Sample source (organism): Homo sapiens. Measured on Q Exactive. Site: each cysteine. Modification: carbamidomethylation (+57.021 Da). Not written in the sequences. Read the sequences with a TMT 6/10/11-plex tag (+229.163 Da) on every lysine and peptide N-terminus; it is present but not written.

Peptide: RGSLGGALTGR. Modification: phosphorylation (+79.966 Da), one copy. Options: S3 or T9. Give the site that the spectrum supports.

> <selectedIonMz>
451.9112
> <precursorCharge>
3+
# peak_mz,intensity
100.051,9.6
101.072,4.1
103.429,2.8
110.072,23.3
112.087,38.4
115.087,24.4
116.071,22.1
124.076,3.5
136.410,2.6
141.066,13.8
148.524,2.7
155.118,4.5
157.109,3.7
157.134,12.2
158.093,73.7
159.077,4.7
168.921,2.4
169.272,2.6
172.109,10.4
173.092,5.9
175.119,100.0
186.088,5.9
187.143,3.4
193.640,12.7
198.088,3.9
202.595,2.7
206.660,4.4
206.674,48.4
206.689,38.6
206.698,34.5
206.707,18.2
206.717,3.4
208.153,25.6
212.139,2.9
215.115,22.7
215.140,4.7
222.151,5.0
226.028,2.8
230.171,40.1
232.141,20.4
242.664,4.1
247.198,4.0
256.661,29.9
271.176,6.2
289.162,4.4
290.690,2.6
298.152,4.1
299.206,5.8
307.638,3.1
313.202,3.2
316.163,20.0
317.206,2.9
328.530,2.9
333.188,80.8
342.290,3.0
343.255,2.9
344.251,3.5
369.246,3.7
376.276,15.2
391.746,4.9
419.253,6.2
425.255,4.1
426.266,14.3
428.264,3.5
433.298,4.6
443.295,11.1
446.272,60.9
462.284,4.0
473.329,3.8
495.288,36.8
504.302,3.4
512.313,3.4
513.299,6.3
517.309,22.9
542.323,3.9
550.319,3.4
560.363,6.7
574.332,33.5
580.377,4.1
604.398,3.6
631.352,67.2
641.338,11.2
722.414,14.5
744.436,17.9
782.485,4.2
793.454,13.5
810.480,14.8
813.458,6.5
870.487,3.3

S3 is the site: RGS(+79.97)LGGALTGR. S3 fits y3 at 333.188, y4 at 446.272 and y7 at 631.352; the alternative, T9, fails to.

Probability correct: 99%
Annotation: 112.087 imm R-NH3, 141.066 internal TG-H2O, 157.109 y1-H2O, 158.093 y1-NH3, 159.077 internal TG, 175.119 y1, 186.088 internal GGA, 187.143 internal LT-CO, 193.640 b1(2+), 215.115 y2-NH3, 215.140 internal LT, 222.151 b2(2+), 230.171 intact tag, 232.141 y2, 256.661 b3-H3PO4(2+), 313.202 b4-H3PO4(2+), 316.163 y3-NH3, 333.188 y3, 419.253 parent-H3PO4(3+), 426.266 b2-NH3, 428.264 y4-H2O, 443.295 b2, 446.272 y4, 462.284 b8-H3PO4(2+), 512.313 b3-H3PO4, 517.309 y5, 574.332 y6, 631.352 y7, 744.436 y8, 810.480 b7-H3PO4, 813.458 y9-H3PO4, 870.487 y10-H3PO4